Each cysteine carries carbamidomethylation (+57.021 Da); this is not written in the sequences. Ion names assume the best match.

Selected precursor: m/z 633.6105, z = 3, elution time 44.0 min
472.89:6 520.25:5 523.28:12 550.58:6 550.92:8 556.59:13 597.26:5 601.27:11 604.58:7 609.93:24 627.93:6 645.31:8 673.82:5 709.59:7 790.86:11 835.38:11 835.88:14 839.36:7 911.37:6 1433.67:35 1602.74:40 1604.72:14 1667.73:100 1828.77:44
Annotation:
523.28  y_9²⁺
645.31  y_11²⁺
673.82  y_12²⁺
1433.67  y_13
790.86  y_14²⁺
1667.73  y_15
556.59  y_15³⁺
609.93  y_16³⁺
627.93  parent-NH3³⁺
Call: ACSM(ox)SGEDAARN(deam)GWELK
Certainty: moderate, 80%
Not ruled out: other (very weak, 20%)

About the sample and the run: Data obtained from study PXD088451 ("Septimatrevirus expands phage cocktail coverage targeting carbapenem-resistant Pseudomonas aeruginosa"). Proteolysis was carried out with trypsin. Spectra were acquired on timsTOF HT.